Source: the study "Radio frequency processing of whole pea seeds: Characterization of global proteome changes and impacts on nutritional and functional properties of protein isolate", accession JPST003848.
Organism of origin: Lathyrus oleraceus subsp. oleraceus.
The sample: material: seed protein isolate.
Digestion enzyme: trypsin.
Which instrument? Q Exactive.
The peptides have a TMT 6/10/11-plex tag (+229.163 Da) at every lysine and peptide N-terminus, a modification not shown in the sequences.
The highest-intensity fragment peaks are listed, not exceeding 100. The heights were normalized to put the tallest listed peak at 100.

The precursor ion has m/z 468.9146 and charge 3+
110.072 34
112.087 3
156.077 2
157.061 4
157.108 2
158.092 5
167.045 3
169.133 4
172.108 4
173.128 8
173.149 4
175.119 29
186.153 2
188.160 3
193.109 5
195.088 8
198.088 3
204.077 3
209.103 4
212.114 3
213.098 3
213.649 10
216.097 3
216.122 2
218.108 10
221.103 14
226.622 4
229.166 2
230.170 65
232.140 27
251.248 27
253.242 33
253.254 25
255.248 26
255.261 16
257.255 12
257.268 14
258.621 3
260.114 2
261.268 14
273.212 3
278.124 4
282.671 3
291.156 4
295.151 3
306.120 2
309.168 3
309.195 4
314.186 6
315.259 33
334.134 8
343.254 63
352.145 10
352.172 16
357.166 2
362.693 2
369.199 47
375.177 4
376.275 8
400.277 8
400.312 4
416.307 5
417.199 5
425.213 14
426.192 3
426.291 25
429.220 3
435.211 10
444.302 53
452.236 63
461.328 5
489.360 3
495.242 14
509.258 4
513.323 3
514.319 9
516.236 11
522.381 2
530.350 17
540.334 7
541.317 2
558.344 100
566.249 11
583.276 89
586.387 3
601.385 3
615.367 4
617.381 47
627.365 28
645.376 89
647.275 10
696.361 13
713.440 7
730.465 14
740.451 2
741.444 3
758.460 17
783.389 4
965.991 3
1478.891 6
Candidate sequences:
1. ITNSLMM[+15.9949]HGR (confidence 50%)
2. LTNSLMM[+15.9949]HGR (confidence 50%)
Leucine and isoleucine cannot be told apart here.
Fragment matches for the leading candidate:
175.119,y1+
232.140,y2+
369.199,y3+
516.236,y4+
258.621,y4++
647.275,y5+
343.254,b1+
444.302,b2+
558.344,b3+
645.376,b4+
758.460,b5+
157.108,y1-H2O+
158.092,y1-NH3+
352.172,y3-NH3+
452.236,y4-CH4SO+
226.622,y4-CH4SO++
583.276,y5-CH4SO+
696.361,y6-CH4SO+
783.389,y7-CH4SO+
426.291,b2-H2O+
540.334,b3-H2O+
541.317,b3-NH3+
627.365,b4-H2O+
740.451,b5-H2O+
315.259,a1+
416.307,a2+
530.350,a3+
617.381,a4+
730.465,a5+
195.088,internal HG
198.088,internal TN-H2O
216.097,internal TN
110.072,immonium H
112.087,immonium R-NH3
230.170,cleaved tag